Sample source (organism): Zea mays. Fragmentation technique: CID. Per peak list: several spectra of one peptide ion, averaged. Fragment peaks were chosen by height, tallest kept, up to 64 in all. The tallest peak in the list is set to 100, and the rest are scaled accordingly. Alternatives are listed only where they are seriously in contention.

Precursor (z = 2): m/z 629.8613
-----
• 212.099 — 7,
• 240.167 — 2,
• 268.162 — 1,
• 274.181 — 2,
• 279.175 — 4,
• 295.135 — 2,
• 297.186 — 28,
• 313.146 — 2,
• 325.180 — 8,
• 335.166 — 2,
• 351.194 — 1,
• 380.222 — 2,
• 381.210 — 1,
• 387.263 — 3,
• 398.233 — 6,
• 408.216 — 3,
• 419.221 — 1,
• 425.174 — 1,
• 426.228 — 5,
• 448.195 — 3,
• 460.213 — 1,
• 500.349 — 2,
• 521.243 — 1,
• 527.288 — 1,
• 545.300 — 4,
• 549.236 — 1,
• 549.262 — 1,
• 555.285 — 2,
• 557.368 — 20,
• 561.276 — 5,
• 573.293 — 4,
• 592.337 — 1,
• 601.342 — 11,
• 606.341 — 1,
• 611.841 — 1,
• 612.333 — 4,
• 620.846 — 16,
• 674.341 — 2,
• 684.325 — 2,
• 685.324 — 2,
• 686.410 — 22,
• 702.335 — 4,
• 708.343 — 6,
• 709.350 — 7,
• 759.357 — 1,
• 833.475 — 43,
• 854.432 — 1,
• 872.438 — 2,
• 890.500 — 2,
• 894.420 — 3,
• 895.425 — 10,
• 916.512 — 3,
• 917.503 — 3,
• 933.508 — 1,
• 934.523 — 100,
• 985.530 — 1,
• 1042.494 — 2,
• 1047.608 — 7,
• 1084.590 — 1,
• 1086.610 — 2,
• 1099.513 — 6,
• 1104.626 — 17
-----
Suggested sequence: GPGITFEGLLVR [confident, 99%]
Mods: none
Theoretical neutral mass: 1257.7081 Da
Explained intensity: 81%
Bonds covered: 11 of 11
Residues the ladder does not order: none
Assigned peaks:
-----
• 212.099 — 7 [b3],
• 240.167 — 2 [unassigned],
• 268.162 — 1 [internal PGI],
• 274.181 — 2 [y2],
• 279.175 — 4 [unassigned],
• 295.135 — 2 [unassigned],
• 297.186 — 28 [a4],
• 313.146 — 2 [unassigned],
• 325.180 — 8 [b4],
• 335.166 — 2 [unassigned],
• 351.194 — 1 [unassigned],
• 380.222 — 2 [unassigned],
• 381.210 — 1 [unassigned],
• 387.263 — 3 [y3],
• 398.233 — 6 [a5],
• 408.216 — 3 [b5-H2O],
• 419.221 — 1 [internal GITF],
• 425.174 — 1 [unassigned],
• 426.228 — 5 [b5],
• 448.195 — 3 [unassigned],
• 460.213 — 1 [unassigned],
• 500.349 — 2 [y4],
• 521.243 — 1 [unassigned],
• 527.288 — 1 [unassigned],
• 545.300 — 4 [a6],
• 549.236 — 1 [unassigned],
• 549.262 — 1 [unassigned],
• 555.285 — 2 [b6-H2O],
• 557.368 — 20 [y5],
• 561.276 — 5 [unassigned],
• 573.293 — 4 [b6],
• 592.337 — 1 [y11-H2O++],
• 601.342 — 11 [y11++],
• 606.341 — 1 [unassigned],
• 611.841 — 1 [unassigned],
• 612.333 — 4 [unassigned],
• 620.846 — 16 [prec-H2O++],
• 674.341 — 2 [a7],
• 684.325 — 2 [b7-H2O],
• 685.324 — 2 [unassigned],
• 686.410 — 22 [y6],
• 702.335 — 4 [b7],
• 708.343 — 6 [unassigned],
• 709.350 — 7 [unassigned],
• 759.357 — 1 [b8],
• 833.475 — 43 [y7],
• 854.432 — 1 [b9-H2O],
• 872.438 — 2 [b9],
• 890.500 — 2 [unassigned],
• 894.420 — 3 [unassigned],
• 895.425 — 10 [unassigned],
• 916.512 — 3 [y8-H2O],
• 917.503 — 3 [y8-NH3],
• 933.508 — 1 [unassigned],
• 934.523 — 100 [y8],
• 985.530 — 1 [b10],
• 1042.494 — 2 [unassigned],
• 1047.608 — 7 [y9],
• 1084.590 — 1 [b11],
• 1086.610 — 2 [y10-H2O],
• 1099.513 — 6 [unassigned],
• 1104.626 — 17 [y10]
-----